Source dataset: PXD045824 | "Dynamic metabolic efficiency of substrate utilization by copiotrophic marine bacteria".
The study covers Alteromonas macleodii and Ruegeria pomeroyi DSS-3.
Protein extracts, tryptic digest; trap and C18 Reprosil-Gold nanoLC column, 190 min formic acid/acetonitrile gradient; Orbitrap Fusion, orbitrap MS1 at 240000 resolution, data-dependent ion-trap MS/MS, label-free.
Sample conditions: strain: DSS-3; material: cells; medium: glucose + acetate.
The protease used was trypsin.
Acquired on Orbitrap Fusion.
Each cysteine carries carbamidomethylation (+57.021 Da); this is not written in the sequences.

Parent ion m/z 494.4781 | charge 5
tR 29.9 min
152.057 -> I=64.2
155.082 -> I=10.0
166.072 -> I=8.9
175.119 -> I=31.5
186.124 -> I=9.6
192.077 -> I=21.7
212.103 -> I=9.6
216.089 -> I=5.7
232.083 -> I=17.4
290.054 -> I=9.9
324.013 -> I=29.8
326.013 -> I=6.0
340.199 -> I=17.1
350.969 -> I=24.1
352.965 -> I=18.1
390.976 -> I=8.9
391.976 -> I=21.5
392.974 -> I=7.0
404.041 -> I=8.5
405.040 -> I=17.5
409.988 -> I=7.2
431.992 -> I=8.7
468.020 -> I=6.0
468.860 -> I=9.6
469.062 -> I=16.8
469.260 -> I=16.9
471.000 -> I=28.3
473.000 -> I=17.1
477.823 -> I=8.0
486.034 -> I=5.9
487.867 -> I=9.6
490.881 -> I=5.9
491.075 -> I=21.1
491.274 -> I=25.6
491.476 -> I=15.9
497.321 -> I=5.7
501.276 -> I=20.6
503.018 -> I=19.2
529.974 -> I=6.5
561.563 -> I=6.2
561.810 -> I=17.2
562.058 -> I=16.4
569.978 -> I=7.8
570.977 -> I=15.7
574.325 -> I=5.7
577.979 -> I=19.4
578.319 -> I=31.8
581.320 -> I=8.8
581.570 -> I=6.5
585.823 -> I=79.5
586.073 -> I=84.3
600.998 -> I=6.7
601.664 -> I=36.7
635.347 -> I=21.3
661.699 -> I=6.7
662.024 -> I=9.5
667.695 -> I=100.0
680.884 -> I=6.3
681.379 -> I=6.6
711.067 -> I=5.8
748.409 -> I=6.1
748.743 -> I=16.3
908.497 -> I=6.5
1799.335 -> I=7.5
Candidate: KPGGKPTAGASRPAAGRPGGEAPPKR
ID confidence: probable, 85%
Other possibilities: PGGKPTAGASRPAAGRPGGEAPPKRK (outside chance, 5%)
The fragments do not clearly separate these candidates.
Modifications: none; Elemental formula: C105H178N38O31; Theoretical neutral mass: 2467.3520 Da; Precursor mass error: +0.8 ppm; Cleavages seen: 11 of 25; Order not fixed by the main ion series: G9-R12, P13-R17, P18-A22, P23-K25
Ions assigned (first sequence):
| m/z | ion |
|---|---|
| 175.119 | y1 |
| 212.103 | internal PGG |
| 340.199 | b4 |
| 468.860 | y25^5 |
| 469.062 | y25^5 isotope |
| 469.260 | y25^5 2nd isotope |
| 490.881 | precursor-H2O^5 |
| 491.075 | precursor-NH3^5 |
| 491.274 | precursor-NH3^5 isotope |
| 491.476 | precursor-NH3^5 2nd isotope |
| 497.321 | y4 |
| 577.979 | y18+++ |
| 578.319 | y18+++ isotope |
| 601.664 | y19+++ |
| 635.347 | y20+++ |
| 667.695 | y21+++ |
| 680.884 | y14++ |
| 681.379 | y14++ isotope |
| 748.409 | y24+++ |
| 908.497 | y9 |